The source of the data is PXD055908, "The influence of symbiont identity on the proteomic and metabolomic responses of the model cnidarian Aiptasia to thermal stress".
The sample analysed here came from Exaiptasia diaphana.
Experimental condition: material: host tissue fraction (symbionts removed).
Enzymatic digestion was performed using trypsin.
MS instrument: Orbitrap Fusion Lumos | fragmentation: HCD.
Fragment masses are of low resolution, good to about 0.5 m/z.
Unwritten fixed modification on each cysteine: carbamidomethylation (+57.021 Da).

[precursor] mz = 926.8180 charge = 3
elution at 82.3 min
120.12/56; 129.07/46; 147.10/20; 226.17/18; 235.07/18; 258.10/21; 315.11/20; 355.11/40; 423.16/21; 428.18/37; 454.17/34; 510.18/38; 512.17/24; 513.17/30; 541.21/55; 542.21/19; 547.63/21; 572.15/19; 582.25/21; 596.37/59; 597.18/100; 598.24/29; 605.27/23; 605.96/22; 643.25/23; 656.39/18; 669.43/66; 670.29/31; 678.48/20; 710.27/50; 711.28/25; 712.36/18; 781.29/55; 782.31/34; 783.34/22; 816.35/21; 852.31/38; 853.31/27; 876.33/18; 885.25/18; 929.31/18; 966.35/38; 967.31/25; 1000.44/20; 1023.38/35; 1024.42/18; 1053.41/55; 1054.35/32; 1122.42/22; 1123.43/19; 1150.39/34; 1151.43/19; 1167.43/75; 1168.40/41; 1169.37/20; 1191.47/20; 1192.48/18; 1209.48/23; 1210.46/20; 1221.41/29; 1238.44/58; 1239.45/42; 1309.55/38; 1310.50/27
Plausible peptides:
- LGEQLKPQEVSFLAANSNAALSSFEK (confidence 0.99)
Modified residues: none; Error: +3.1 ppm; Matched intensity: 74%; Cleavages seen: 18 of 25; Protein: Beta-catenin-interacting ICAT domain-containing protein (A0A913Y3H8); Position in protein: 141-166; Measured neutral mass: 2777.432 Da; Order taken from the database: L1-Q4, P7-E9, F12-L13, F24-E25
Assigned peaks:
- 147.10: y1
- 423.16: y3
- 510.18: y4
- 597.18: y5
- 710.27: y6
- 781.29: y7
- 852.31: y8
- 966.35: y9
- 1053.41: y10
- 1167.43: y11
- 1238.44: y12
- 1309.55: y13
- 428.18: b4
- 541.21: b5
- 669.43: b6
- 1023.38: b9
- 512.17: b9^2
- 1122.42: b10
- 1209.48: b11
- 605.27: b11^2
- 129.07: y1-18
- 258.10: y2-18
- 1150.39: y11-17
- 1221.41: y12-17
- 876.33: b8-18
- 1191.47: b11-18
- 120.12: immonium F
- 542.21: b5+i
- 598.24: y5+i
- 670.29: b6+i
- 711.28: y6+i
- 782.31: y7+i
- 853.31: y8+i
- 967.31: y9+i
- 1024.42: b9+i
- 1054.35: y10+i
- 1123.43: b10+i
- 1151.43: y11-17+i
- 1168.40: y11+i
- 1210.46: b11+i
- 1239.45: y12+i
- 1310.50: y13+i